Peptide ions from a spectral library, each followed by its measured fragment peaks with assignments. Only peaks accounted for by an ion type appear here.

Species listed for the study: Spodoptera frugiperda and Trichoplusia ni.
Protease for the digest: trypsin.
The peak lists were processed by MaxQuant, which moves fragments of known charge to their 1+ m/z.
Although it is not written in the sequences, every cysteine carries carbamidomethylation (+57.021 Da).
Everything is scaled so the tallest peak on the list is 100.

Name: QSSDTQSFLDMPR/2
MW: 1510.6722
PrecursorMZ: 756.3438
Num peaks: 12
175.118 21 y1
272.174 31 y2
400.149 33 b4-H2O
403.213 97 y3
502.187 19 b5-NH3
631.326 28 y5
778.398 36 y6
865.426 86 y7
976.450 36 b9-H2O
993.491 37 y8
1094.523 40 y9
1296.604 100 y11
Assignment confidence: 0.99